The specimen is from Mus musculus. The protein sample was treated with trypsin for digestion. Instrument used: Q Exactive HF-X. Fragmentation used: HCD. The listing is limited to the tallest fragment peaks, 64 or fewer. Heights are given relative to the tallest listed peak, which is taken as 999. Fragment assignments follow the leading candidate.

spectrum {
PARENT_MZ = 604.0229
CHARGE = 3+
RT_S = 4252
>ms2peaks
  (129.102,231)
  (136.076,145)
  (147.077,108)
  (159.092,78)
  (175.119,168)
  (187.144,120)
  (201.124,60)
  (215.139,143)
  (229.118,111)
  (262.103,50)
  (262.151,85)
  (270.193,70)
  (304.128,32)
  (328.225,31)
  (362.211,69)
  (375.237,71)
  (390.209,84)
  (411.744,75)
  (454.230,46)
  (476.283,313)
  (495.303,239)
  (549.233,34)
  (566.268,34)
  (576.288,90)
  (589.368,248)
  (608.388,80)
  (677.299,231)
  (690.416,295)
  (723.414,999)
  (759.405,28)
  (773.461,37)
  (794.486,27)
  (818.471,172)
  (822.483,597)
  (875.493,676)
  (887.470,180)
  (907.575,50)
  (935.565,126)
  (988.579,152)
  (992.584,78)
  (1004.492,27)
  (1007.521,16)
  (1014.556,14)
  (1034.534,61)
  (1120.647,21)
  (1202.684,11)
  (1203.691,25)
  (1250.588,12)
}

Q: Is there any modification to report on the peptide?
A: No, nothing to report.

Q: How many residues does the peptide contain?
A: A total of 17 residues.

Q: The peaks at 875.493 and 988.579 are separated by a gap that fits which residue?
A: The step is 113.086; leucine or isoleucine (L/I) has residue mass 113.084 and matches it.

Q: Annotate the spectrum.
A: y_1 +R = 175.119, y_2 +S = 262.151, y_3 +I = 375.237, y_4 +T = 476.283, y_5 +I = 589.368, y_6 +T = 690.416, y_7 +Q = 818.471, y_8 +G = 875.493, y_9 +I = 988.579, y_11 +DV = 1202.684, b_2 +RL = 270.193, b_5 +PGA = 495.303, b_6 +I = 608.388, b_7 +D = 723.414, b_7²⁺ = 362.211, b_8 +V = 822.483, b_8²⁺ = 411.744, b_9 +I = 935.565, b_10 +G = 992.584, b_11 +Q = 1120.647, b_12-H2O = 1203.691, a_8 = 794.486, a_9 = 907.575, TI-CO internal = 187.144, IS internal = 201.124, TI internal = 215.139, ID internal = 229.118, ITI internal = 328.225, PGAID internal = 454.230

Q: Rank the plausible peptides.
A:
1) RLPGAIDVIGQTITISR - high, 99%
Likely interfering peptide: DRYGGQPLFSEKFPTLWSGAR, charge 4, m/z 603.81; its peaks: y_4 = 390.209, y_5 = 576.288, b_6 = 677.299, y_8 = 887.470, b_11 = 1250.588